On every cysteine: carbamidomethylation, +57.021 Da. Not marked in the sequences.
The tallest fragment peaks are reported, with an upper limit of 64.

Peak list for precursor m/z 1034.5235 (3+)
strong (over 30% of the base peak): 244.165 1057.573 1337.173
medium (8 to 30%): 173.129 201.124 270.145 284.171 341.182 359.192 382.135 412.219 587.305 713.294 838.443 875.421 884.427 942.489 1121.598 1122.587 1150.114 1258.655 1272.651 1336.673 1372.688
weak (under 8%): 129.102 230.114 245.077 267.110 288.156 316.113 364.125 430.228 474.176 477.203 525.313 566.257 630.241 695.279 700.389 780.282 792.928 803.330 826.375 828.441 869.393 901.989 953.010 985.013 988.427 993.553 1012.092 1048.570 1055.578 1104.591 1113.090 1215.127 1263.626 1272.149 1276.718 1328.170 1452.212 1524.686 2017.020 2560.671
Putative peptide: SLSAAEDEGQPITFAVQVHSPVPSEAGIHK (confident)
Elemental formula: C136H213N37O46
Monoisotopic mass: 3100.5465 Da
Intensity explained: 61%
Order not shown by the fragments: S1-L2, D7-E8, G9-Q10, P11-T13, V16-V18, S20-V22, P23-E25, A26-I28, H29-K30
Identified fragments: 129.102 (y1-18), 173.129 (a2), 201.124 (b2), 230.114 (int. SAA), 245.077 (int. ED), 270.145 (b3-18), 284.171 (y2), 288.156 (b3), 316.113 (int. AED), 341.182 (b4-18), 359.192 (b4), 412.219 (b5-18), 430.228 (b5), 525.313 (y5), 792.928 (y15(2+)), 828.441 (y16(2+)), 838.443 (y8), 901.989 (y17(2+)), 988.427 (b10), 1048.570 (y20-18(2+)), 1057.573 (y20(2+)), 1113.090 (y21-17(2+)), 1121.598 (y11), 1150.114 (y22(2+)), 1258.655 (y12), 1263.626 (y24-17(2+)), 1272.149 (y24(2+)), 1272.651 (y24(2+)+i), 1328.170 (y25-17(2+)), 1336.673 (y25(2+)), 1337.173 (y25(2+)+i)

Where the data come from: Sample origin: Homo sapiens. The data were collected using HCD fragmentation.